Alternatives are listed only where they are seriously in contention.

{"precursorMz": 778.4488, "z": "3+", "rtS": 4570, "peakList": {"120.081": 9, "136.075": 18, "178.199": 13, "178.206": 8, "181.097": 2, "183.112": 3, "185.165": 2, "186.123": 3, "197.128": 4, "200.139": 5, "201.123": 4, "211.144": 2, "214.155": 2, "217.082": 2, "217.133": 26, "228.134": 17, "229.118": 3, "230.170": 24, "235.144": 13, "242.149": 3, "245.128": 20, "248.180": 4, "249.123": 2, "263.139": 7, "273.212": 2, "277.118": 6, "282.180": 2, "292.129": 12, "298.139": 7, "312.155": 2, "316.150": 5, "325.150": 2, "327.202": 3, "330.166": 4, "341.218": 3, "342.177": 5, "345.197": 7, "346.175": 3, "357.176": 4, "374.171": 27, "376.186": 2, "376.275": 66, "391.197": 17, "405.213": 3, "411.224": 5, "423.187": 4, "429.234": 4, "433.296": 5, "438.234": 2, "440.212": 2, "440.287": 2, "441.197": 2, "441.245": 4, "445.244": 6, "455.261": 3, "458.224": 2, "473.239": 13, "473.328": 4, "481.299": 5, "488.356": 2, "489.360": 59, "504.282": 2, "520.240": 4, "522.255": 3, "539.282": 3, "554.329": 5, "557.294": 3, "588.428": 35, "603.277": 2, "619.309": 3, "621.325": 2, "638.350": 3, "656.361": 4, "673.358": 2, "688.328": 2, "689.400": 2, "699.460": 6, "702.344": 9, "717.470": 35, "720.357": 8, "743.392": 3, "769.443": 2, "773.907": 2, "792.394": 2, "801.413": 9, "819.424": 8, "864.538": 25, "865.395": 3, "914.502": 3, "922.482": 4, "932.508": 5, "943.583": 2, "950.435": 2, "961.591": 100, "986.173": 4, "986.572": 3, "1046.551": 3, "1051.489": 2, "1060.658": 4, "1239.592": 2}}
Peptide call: VYQIDTVINLNVPFEVIK(+229.16) (secure)
Theoretical neutral mass: 2332.3245 Da | Matched intensity: 79% | Bond coverage: 15 of 17 | Protein match: GTP:AMP phosphotransferase AK3, mitochondrial (Ak3, Q9WTP7) | Observed mass: 2332.325 Da
Assignments: 120.081 imm. F; 136.075 imm. Y; 183.112 internal TV-H2O; 197.128 internal VP; 200.139 internal IN-CO; 201.123 internal TV; 214.155 internal QI-CO; 217.082 internal DT; 228.134 internal IN; 229.118 internal ID; 230.170 whole tag; 235.144 a(2); 242.149 internal QI; 245.128 b(2)-H2O; 249.123 internal FE-CO; 263.139 b(2); 277.118 internal FE; 292.129 internal YQ; 298.139 internal DTV-H2O; 312.155 internal IDT-H2O; 316.150 internal DTV; 327.202 internal VIN; 330.166 internal IDT; 341.218 internal INL; 342.177 internal NLN; 357.176 internal QID; 374.171 b(3)-NH3; 376.186 internal FEV; 376.275 y(1); 391.197 b(3); 405.213 internal YQI; 429.234 internal IDTV; 440.287 internal VINL; 441.245 internal NLNV; 455.261 internal INLN; 458.224 internal QIDT; 473.239 internal VPFE; 481.299 y(6)^2+; 489.360 y(2); 504.282 b(4); 520.240 internal YQID; 588.428 y(3); 619.309 b(5); 699.460 y(4)-H2O; 702.344 b(6)-H2O; 717.470 y(4); 720.357 b(6); 801.413 b(7)-H2O; 819.424 b(7); 864.538 y(5); 914.502 b(8)-H2O; 932.508 b(8); 943.583 y(6)-H2O; 961.591 y(6); 1046.551 b(9); 1060.658 y(7)

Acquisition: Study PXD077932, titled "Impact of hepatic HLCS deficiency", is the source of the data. Source organism: Mus musculus. The sample: run type: fraction series; material: liver; genotype: Hlcs floxed; time: 24 h fasted; tmt mix: eGFP-injected control and iCre-injected Hlcs liver knockout; fraction: 8. Enzyme: trypsin. The instrument in this experiment was Orbitrap Fusion Lumos; ions were fragmented by HCD.